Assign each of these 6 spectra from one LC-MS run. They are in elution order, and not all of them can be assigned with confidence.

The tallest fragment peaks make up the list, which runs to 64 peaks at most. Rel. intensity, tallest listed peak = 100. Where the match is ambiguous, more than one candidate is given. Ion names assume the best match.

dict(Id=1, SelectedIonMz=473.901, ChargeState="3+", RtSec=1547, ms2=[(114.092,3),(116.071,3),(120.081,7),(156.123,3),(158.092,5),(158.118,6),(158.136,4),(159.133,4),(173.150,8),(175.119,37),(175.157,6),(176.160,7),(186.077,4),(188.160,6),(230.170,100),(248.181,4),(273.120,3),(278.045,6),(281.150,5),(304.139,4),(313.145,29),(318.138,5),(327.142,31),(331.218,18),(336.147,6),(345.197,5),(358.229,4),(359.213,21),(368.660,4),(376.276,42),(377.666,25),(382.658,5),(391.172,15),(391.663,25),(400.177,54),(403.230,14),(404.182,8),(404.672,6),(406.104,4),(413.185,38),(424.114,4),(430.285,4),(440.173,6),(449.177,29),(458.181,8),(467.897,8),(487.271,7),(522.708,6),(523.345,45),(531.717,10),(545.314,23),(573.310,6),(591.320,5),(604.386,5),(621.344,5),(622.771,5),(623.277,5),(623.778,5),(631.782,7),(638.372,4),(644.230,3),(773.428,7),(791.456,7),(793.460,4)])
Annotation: none
Top candidate: unknown

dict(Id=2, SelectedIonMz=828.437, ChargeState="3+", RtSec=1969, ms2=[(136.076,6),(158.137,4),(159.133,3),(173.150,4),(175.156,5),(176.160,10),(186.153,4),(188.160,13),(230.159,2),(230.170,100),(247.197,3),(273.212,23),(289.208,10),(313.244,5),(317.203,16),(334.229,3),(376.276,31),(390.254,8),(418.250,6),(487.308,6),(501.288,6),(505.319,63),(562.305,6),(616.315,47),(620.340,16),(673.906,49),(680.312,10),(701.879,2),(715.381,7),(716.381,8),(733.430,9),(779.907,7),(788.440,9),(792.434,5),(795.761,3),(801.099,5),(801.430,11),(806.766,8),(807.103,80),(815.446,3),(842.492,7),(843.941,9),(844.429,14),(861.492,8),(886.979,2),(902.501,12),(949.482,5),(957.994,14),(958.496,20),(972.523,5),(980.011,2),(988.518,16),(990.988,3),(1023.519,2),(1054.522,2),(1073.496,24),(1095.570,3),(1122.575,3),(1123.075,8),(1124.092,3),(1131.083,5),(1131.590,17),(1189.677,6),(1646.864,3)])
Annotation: 376.276 y1 +K[+229.1629], 505.319 y2 +E, 620.340 y3 +D, 733.430 y4 +L, 861.492 y5 +Q, 673.906 y7^2+ +K[+229.1629]Q, 788.440 y9^2+ +ND, 902.501 y11^2+ +VE, 317.203 b1 +[+229.1629]-S, 418.250 b2 +T, 680.312 b4 +M[+15.9949]D, 1054.522 b14^2+, 487.308 y2-18, 972.523 y6-17, 501.288 b3-64, 616.315 b4-64, 715.381 b5-64, 844.429 b6-64, 1073.496 b8-64, 289.208 a1, 390.254 a2, 807.103 p-64^3+, 716.381 internal ENDK[+229.1629], 230.170 whole tag
Top candidate: [+229.1629]-STM[+15.9949]DVENDK[+229.1629]QQLDEK[+229.1629]
How sure: 0.99
Alternative assignments: none found
Chemical formula: C95[13C]12H178N23[15N]3O38S; Taxon: Mus musculus; Cleavage: one end was not made by the enzyme; Order not shown by the fragments: M3-D4, V5-E6, N7-D8, K9-Q10

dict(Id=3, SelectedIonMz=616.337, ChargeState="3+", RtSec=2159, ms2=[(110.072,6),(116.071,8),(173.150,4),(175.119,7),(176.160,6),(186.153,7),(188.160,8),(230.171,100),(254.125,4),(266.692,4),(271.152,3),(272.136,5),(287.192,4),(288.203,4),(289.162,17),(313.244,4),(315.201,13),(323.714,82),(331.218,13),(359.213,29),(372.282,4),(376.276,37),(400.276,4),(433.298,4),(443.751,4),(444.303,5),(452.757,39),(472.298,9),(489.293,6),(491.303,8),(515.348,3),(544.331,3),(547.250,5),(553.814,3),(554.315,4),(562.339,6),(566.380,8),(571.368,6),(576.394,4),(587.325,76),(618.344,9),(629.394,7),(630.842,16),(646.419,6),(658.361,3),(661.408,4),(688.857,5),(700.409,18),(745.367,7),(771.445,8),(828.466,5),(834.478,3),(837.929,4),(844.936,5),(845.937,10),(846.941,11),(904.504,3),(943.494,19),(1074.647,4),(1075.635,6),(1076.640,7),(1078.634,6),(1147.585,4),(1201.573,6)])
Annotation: 376.276 y1 +K[+229.1629], 266.692 y2^2+ +R, 646.419 y3 +N, 323.714 y3^2+, 904.504 y5 +E[+14.0157]D, 452.757 y5^2+, 1147.585 y8 +AGD, 630.842 y9^2+ +I, 359.213 b1 +[+229.1629]-E, 472.298 b2 +L, 587.325 b3 +D, 700.409 b4 +I, 771.445 b5 +A, 828.466 b6 +G, 943.494 b7 +D, 1201.573 b9 +E[+14.0157]D, 515.348 y2-17, 629.394 y3-17, 315.201 y3-17^2+, 443.751 y5-18^2+, 331.218 a1, 444.303 a2, 271.152 internal NR, 230.171 whole tag
Top candidate: [+229.1629]-ELDIAGDE[+14.0157]DNRK[+229.1629]
How sure: 0.70
Alternative assignments: [+229.1629]-ELDIAGDED[+14.0157]NRK[+229.1629] 0.15
The site of the modification is ambiguous.
Taxon: Mus musculus

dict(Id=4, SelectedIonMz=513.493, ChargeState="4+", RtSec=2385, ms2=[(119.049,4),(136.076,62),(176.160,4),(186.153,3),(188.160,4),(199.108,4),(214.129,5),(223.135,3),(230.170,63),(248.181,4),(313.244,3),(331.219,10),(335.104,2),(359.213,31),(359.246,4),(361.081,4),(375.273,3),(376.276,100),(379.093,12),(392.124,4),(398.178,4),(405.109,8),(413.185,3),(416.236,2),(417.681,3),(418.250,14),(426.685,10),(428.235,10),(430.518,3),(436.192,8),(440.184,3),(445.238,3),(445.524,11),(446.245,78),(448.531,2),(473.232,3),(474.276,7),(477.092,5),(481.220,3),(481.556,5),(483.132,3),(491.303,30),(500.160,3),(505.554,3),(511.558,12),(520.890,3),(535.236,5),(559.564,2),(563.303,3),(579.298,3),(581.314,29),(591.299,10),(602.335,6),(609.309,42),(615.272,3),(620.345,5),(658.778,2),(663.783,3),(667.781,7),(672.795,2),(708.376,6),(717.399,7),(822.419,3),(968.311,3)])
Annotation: none
Top candidate: none found

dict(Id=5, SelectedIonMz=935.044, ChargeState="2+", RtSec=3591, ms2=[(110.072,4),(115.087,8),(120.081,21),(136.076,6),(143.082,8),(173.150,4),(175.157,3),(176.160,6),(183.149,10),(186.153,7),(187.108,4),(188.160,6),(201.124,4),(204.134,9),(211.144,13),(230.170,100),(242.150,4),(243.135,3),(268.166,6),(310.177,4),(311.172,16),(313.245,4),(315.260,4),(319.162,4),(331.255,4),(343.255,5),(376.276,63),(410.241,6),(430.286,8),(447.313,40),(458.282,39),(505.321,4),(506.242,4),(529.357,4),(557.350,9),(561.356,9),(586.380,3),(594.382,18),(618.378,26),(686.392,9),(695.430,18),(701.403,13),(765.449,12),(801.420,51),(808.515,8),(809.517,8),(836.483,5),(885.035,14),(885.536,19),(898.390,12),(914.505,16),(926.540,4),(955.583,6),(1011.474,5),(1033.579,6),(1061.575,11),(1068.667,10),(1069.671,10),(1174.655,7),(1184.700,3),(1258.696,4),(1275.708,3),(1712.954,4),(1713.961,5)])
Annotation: 376.276 y1 +K[+229.1629], 447.313 y2 +A, 594.382 y3 +F, 695.430 y4 +T, 808.515 y5 +L, 955.583 y6 +F, 1068.667 y7 +L, 458.282 b1 +[+229.1629]-K[+100.0160], 557.350 b2 +V, 686.392 b3 +E, 801.420 b4 +D, 914.505 b5 +L, 1061.575 b6 +F, 1174.655 b7 +L, 1275.708 b8 +T, 430.286 a1, 529.357 a2, 1033.579 a6, 120.081 F immonium, 230.170 whole tag, 1069.671 y7 isotope
Top candidate: [+229.1629]-K[+100.0160]VEDLFLTFAK[+229.1629]
How sure: 0.90
Alternative assignments: none found
Chemical formula: C83[13C]8H143N15[15N]2O24; Taxon: Mus musculus; Order not shown by the fragments: none

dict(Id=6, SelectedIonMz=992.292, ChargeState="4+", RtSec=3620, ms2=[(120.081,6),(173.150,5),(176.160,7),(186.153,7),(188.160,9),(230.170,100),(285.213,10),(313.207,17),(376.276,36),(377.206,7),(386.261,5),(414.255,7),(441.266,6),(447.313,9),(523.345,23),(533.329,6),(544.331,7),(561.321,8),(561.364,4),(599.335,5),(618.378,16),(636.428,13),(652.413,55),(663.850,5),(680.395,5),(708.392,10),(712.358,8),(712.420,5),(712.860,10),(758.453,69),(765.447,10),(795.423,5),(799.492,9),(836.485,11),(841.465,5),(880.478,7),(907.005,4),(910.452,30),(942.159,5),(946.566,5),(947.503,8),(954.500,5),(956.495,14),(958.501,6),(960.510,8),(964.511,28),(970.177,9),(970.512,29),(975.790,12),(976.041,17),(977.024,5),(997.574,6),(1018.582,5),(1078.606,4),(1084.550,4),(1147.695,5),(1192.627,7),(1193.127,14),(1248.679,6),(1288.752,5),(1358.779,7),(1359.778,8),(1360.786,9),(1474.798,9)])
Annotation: 376.276 y1 +K[+229.1629], 523.345 y2 +F, 636.428 y3 +I, 799.492 y4 +Y, 946.566 y5 +F, 652.413 y6^2+ +K[+229.1629], 758.453 y8^2+ +PD, 377.206 b1 +[+229.1629]-M[+15.9949], 414.255 b2-64, 561.321 b3-64, 708.392 b4-64, 795.423 b5-64, 910.452 b6-64, 880.478 internal PDK[+229.1629]FY, 120.081 F immonium, 230.170 whole tag
Top candidate: [+229.1629]-M[+15.9949]TFFSDGELVFK[+229.1629]DIVEDPDK[+229.1629]FYIFK[+229.1629] with an M+3 precursor
How sure: 0.90
Alternative assignments: none found
Chemical formula: C177[13C]16H288N32[15N]4O50S; Taxon: Mus musculus; Order not shown by the fragments: T2-D17, P18-D19

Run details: Species of origin: Mus musculus. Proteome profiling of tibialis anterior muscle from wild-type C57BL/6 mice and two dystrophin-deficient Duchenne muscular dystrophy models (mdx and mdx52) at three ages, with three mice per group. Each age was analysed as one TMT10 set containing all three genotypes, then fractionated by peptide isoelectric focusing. The peptides come from proteins digested with trypsin. Tandem mass spectra were obtained on Q Exactive by means of HCD fragmentation.